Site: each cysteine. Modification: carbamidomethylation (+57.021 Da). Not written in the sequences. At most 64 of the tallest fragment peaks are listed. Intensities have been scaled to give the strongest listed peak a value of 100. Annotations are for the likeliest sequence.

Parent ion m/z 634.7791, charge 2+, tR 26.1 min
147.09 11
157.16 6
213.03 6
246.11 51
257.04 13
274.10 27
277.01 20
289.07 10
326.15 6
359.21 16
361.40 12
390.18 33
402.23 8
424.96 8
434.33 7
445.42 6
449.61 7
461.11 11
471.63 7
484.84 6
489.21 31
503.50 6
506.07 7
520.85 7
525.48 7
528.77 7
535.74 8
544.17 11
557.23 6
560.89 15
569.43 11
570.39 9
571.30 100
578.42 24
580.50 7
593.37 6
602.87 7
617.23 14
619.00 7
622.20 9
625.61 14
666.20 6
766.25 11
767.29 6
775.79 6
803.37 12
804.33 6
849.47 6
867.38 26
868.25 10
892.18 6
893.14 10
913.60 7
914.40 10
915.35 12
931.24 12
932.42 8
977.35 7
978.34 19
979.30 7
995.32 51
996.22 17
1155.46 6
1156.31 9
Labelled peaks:
995.32 → y8
246.11 → y2 or a2
489.21 → y8-18^2
274.10 → b2
867.38 → y7
578.42 → y9^2
978.34 → y8-17
996.22 → y8 isotope
625.61 → precursor-18^2
361.40 → y3
766.25 → y6
569.43 → y9-18^2
147.09 → y1
868.25 → y7 isotope
402.23 → b3
979.30 → y8-17 isotope
977.35 → y8-18
434.33 → y7^2
849.47 → y7-18
1155.46 → y9
767.29 → y6 isotope
Peptide: LCQTM(+15.99)EEDVK, probability 99%
Molecular formula: C50H85N13O21S2
Precursor mass error: +1.0 ppm
Explained intensity: 42%
Bonds covered: 6 of 9
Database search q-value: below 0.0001
Protein's organism: Filifactor alocis

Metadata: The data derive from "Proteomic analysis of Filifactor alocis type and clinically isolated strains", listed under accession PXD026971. Organism: Filifactor alocis. Experimental condition: material: cells; medium: fastidious anaerobe agar; time: 3 days; extract: tryptic digest (PreOmics iST). The protease used was trypsin. The measurements used Orbitrap Fusion as the mass spectrometer and HCD for fragmentation. Fragments were measured at unit resolution, so match them within 0.5 m/z.